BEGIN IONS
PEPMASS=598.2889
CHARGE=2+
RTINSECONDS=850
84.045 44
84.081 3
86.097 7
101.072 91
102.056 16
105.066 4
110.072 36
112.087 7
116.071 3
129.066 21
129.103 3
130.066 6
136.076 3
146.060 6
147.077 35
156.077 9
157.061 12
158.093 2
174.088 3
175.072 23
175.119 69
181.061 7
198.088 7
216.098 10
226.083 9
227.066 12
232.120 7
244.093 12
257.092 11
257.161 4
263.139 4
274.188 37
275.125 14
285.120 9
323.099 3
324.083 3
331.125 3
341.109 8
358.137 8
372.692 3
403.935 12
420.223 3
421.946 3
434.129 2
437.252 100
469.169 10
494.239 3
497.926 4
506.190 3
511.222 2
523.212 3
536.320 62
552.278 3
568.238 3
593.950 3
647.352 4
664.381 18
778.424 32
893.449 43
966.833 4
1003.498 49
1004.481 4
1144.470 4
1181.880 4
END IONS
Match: SSQDNQVYVR 99%
Chemical formula: C49H78N16O19 | Monoisotopic mass: 1194.5629 Da | Precursor error: +0.3 ppm | Cleavages seen: 8 of 9 | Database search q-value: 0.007 | Source protein: Chitin-binding protein CbpD (cbpD, Q9I589) | Position in protein: 295-304 | Species: Pseudomonas aeruginosa | Precursor neutral mass: 1194.563 Da
Explained peaks: 175.119 y1 | 274.188 y2 | 437.252 y3 | 536.320 y4 | 664.381 y5 | 778.424 y6 | 893.449 y7 | 175.072 b2 | 158.093 y1-NH3 | 257.161 y2-NH3 | 420.223 y3-NH3 | 647.352 y5-NH3 | 1003.498 y8-H2O | 1004.481 y8-NH3 | 157.061 b2-H2O | 285.120 b3-H2O | 147.077 a2 | 198.088 int SQ-H2O | 216.098 int SQ | 244.093 int QD | 263.139 int VY | 331.125 int SQD | 358.137 int QDN | 84.045 Imm-Q-NH3 | 101.072 Imm-Q | 112.087 Imm-R-NH3 | 136.076 Imm-Y

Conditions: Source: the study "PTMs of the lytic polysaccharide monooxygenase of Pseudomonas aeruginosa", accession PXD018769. Species of origin: Pseudomonas aeruginosa. Post-translational modifications of the lytic polysaccharide monooxygenase CbpD from Pseudomonas aeruginosa were characterised by mass spectrometry. The purified protein was digested with trypsin or chymotrypsin. The sample: material: purified CbpD protein. Digestion was done with trypsin. Source instrument: Q Exactive.